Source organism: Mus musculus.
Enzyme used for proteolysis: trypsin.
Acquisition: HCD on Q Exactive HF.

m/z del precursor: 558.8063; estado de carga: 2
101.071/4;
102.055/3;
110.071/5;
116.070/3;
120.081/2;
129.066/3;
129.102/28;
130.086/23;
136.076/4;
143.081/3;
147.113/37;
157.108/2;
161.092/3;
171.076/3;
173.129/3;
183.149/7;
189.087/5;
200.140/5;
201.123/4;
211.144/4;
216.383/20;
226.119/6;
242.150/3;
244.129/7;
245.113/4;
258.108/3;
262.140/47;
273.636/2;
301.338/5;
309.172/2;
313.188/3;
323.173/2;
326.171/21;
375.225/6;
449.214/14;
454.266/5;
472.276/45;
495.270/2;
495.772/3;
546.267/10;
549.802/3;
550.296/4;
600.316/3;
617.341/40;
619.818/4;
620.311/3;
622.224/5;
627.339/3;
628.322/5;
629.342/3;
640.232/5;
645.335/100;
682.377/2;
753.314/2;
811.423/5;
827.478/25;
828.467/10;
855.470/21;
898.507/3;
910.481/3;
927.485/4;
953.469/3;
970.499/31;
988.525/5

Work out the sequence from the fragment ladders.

Precursor m/z = 558.8063, charge = 2+, neutral mass = 1115.598 Da.

Beginning at water plus a proton (19.018), read the y ions from the C-terminus:
y1 147.113: +128.095 = K
y2 262.140: +115.027 = D
y3 375.225: +113.085 = L/I
y4 472.276: +97.051 = P
Taking the last y ion from MH+ leaves 644.33 = a gap of unknown composition

b ions read from the N-terminal end; the starting point is a proton (1.007):
b(n) 449.214: +448.207 = a gap of unknown composition
b(n) 546.267: +97.053 = P
b(n) 645.335: +99.068 = V
b(n) 855.470: +210.135 = a mass that would fit L/I + P
b(n) 970.499: +115.029 = D
What is left from the last b ion to MH+ less water: 128.10 = K

From these steps alone: <gap 448.207>PVPLDK. L is written for L/I.

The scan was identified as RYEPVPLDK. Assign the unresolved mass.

RYE weighs 448.207, for the gap of 448.207.
Total: 1115.598 Da calculated, 1115.598 Da from the precursor.

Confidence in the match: confident, 99%
Assigned peaks: 147.113 (y1), 262.140 (y2), 375.225 (y3), 472.276 (y4), 449.214 (b3), 546.267 (b4), 273.636 (b4^2), 645.335 (b5), 323.173 (b5^2), 855.470 (b7), 970.499 (b8), 129.102 (y1-H2O), 130.086 (y1-NH3), 244.129 (y2-H2O), 245.113 (y2-NH3), 454.266 (y4-H2O), 953.469 (b8-NH3), 617.341 (a5), 827.478 (a7), 549.802 (prec-H2O^2), 550.296 (prec-NH3^2), 183.149 (int(PL-CO)), 211.144 (int(PL)), 326.171 (int(EPV)), 102.055 (immonium E), 136.076 (immonium Y)